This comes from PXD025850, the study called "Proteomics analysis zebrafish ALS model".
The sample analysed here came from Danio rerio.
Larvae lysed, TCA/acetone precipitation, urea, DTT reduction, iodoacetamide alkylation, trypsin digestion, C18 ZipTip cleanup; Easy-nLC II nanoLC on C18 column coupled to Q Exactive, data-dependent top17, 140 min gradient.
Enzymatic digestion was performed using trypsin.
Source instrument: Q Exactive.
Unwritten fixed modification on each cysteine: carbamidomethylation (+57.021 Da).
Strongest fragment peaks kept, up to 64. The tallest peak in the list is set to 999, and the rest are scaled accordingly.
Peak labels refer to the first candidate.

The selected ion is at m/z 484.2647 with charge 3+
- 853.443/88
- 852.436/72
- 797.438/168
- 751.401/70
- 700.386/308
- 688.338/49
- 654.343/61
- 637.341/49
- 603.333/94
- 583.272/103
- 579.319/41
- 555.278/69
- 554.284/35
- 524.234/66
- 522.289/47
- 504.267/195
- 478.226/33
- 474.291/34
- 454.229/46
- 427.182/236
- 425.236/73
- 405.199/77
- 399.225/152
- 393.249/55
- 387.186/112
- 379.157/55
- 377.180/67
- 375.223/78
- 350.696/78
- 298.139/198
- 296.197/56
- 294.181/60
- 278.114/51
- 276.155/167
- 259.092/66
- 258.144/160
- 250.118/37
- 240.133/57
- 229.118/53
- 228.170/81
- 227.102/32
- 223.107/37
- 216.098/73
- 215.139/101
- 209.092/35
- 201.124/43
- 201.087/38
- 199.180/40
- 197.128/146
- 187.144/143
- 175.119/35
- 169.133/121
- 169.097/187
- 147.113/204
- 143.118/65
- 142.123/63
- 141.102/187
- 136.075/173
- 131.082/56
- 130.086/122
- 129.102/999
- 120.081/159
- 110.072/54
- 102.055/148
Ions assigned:
- 147.113: y(1)
- 276.155: y(2)
- 405.199: y(3)
- 504.267: y(4)
- 603.333: y(5)
- 700.386: y(6)
- 350.696: y(6)²⁺
- 797.438: y(7)
- 399.225: y(7)²⁺
- 228.170: b(2)
- 654.343: b(6)
- 751.401: b(7)
- 129.102: y(1)-H2O
- 130.086: y(1)-NH3
- 258.144: y(2)-H2O
- 387.186: y(3)-H2O
- 579.319: b(11)-H2O²⁺
- 294.181: internal-PPV
- 296.197: internal-PVV
- 298.139: internal-PAE
- 393.249: internal-PPVV
- 425.236: internal-PVVE
- 427.182: internal-PAEE
- 522.289: internal-PPVVE
- 524.234: internal-PAEEP
- 554.284: internal-PVVEE
- 102.055: imm. E
Possible sequences:
1. VKPAEEPPVVEEK	99%
Elemental formula: C65H107N15O22 | Precursor mass error: +0.5 ppm | Intensity explained: 59% | Bond coverage: 8 of 12 | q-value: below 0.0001 | Precursor neutral mass: 1449.772 Da